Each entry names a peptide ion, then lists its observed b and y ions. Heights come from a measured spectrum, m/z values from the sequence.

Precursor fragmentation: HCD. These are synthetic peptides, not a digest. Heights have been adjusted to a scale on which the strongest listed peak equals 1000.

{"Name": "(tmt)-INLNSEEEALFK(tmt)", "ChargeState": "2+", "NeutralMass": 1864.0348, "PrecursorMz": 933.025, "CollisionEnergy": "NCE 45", "peaks": [[343.254,790,"b1"],[376.276,540,"y1"],[457.297,1000,"b2"],[523.344,360,"y2"],[570.381,250,"b3"],[636.428,140,"y3"],[684.424,260,"b4"],[707.465,90,"y4"],[771.456,100,"b5"],[836.508,30,"y5"],[900.499,120,"b6"],[965.551,20,"y6"],[1029.541,120,"b7"],[1158.584,110,"b8"],[1229.621,40,"b9"]]}

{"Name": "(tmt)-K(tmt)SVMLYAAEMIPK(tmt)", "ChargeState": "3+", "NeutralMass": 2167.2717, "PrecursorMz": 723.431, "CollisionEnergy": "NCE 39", "peaks": [[237.168,50,"y2 2+"],[294.218,20,"b1 2+"],[337.734,100,"b2 2+"],[376.276,260,"y1"],[387.268,300,"b3 2+"],[452.788,580,"b4 2+"],[473.328,1000,"y2"],[509.330,530,"b5 2+"],[586.413,70,"y3"],[587.428,70,"b1"],[590.862,430,"b6 2+"],[626.380,350,"b7 2+"],[661.899,160,"b8 2+"],[674.460,60,"b2"],[717.453,40,"y4"],[726.420,110,"b9 2+"],[773.529,80,"b3"],[846.496,20,"y5"],[904.569,130,"b4"],[917.533,30,"y6"],[988.570,10,"y7"],[1017.653,110,"b5"],[1180.716,40,"b6"],[1251.754,30,"b7"],[1322.791,30,"b8"],[1451.833,30,"b9"]]}

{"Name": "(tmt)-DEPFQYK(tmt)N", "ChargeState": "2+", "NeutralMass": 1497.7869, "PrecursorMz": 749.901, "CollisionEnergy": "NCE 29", "peaks": [[133.061,10,"y1"],[345.197,740,"b1"],[474.240,1000,"b2"],[490.319,220,"y2"],[513.284,30,"y6 2+"],[571.292,70,"b3"],[653.382,210,"y3"],[683.874,630,"b7 2+"],[718.361,140,"b4"],[781.441,110,"y4"],[846.419,170,"b5"],[928.509,40,"y5"],[1009.483,110,"b6"],[1025.562,400,"y6"],[1154.604,100,"y7"]]}

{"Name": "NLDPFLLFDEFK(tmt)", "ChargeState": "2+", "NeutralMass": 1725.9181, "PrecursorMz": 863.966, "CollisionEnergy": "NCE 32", "peaks": [[228.134,390,"b2"],[343.161,190,"b3"],[376.276,440,"y1"],[440.214,70,"b4"],[523.344,310,"y2"],[587.282,50,"b5"],[652.387,380,"y3"],[692.889,110,"y9 2+"],[700.366,160,"b6"],[767.414,530,"y4"],[813.451,100,"b7"],[914.482,1000,"y5"],[1027.566,720,"y6"],[1140.650,260,"y7"],[1287.719,80,"y8"],[1384.771,380,"y9"],[1499.798,80,"y10"]]}

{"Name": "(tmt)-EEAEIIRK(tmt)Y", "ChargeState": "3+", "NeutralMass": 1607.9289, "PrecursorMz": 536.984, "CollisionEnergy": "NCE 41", "peaks": [[182.081,10,"y1"],[348.224,10,"y3 2+"],[359.213,140,"b1"],[404.766,20,"y4 2+"],[461.308,170,"y5 2+"],[488.255,290,"b2"],[525.829,20,"y6 2+"],[535.806,80,"b7 2+"],[539.339,300,"y2"],[559.292,370,"b3"],[561.348,110,"y7 2+"],[625.869,140,"y8 2+"],[688.335,1000,"b4"],[695.440,20,"y3"],[801.419,290,"b5"],[808.524,20,"y4"],[914.503,80,"b6"],[921.608,20,"y5"],[1050.651,20,"y6"],[1070.604,30,"b7"],[1121.688,30,"y7"],[1250.731,30,"y8"]]}

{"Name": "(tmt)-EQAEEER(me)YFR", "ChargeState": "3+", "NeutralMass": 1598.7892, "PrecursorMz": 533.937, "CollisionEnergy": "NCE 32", "peaks": [[175.119,210,"y1"],[322.187,50,"y2"],[328.187,230,"y4 2+"],[359.213,80,"b1"],[392.709,1000,"y5 2+"],[457.230,310,"y6 2+"],[485.251,120,"y3"],[487.271,140,"b2"],[521.751,20,"y7 2+"],[557.270,30,"y8 2+"],[558.308,160,"b3"],[621.299,60,"y9 2+"],[639.812,50,"b8 2+"],[687.351,130,"b4"],[713.346,110,"b9 2+"],[816.394,170,"b5"],[945.436,40,"b6"]]}